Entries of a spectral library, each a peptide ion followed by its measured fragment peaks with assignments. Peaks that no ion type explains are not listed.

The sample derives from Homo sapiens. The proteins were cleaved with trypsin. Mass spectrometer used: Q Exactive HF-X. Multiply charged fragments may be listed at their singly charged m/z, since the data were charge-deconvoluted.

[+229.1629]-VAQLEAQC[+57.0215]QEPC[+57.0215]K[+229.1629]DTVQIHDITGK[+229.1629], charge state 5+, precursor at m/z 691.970
101.071 15 Imm-Q
102.055 19 Imm-E
110.071 26 Imm-H
133.043 12 Imm-C(cam)
200.103 11 int(AQ)
230.170 41 cleaved tag
243.134 6 int(LE)
253.093 10 int(HD)
258.109 5 int(QE)
289.096 14 int(QC[+57.0215])
301.243 4 a1
329.238 15 b1
366.177 7 int(IHD)
376.275 21 y1
400.128 4 int(C[+57.0215]QE-18)
400.276 21 b2
418.139 8 int(C[+57.0215]QE)
433.297 21 y2
500.340 6 a3
528.335 100 b3
534.345 39 y3
613.423 7 a4
641.419 58 b4
647.429 27 y4
730.377 8 int(PC[+57.0215]K[+229.1629]D)
742.466 6 a5
762.456 42 y5
770.461 59 b5
831.426 3 int(PC[+57.0215]K[+229.1629]DT)
841.498 21 b6
899.515 59 y6
930.491 4 int(PC[+57.0215]K[+229.1629]DTV)
969.558 11 b7
1012.599 10 y7
1129.588 4 b8
1140.655 4 y8
1340.774 4 y10
2070.143 61 y14
2181.172 5 y15-18
2199.183 8 y15
2310.219 10 y16-17
2469.272 5 y17-18
2487.273 16 y17
2598.304 6 y18-17
Reliability: 0.99